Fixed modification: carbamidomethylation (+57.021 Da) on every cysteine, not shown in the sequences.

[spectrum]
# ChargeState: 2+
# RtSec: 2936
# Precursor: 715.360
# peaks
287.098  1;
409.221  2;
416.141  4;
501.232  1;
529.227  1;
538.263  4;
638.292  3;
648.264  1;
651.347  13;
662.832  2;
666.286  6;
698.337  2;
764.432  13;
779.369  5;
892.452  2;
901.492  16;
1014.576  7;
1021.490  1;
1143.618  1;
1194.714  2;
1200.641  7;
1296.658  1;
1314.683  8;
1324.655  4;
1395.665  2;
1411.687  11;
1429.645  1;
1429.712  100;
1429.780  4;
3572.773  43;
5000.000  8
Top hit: DNGELHIIEAYR [99%]
PTMs: none
Theoretical neutral mass: 1428.6997 Da
Share of listed intensity explained: 71%
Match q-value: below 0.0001
Observed mass: 1428.705 Da
Stretches of unproven order: A10-R12
Peak labels:
287.098	b3
409.221	y3
416.141	b4
501.232	a5
529.227	b5
538.263	y4
638.292	a6
651.347	y5
666.286	b6
764.432	y6
779.369	b7
892.452	b8
901.492	y7
1014.576	y8
1021.490	b9
1143.618	y9
1200.641	y10
1314.683	y11
1429.712	prec

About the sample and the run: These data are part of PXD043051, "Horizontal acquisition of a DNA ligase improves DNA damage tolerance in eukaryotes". Sample source (organism): Adineta vaga. Sample details: material: whole animal soluble protein extract. The peptides come from proteins digested with trypsin. Instrument for these spectra: timsTOF Pro.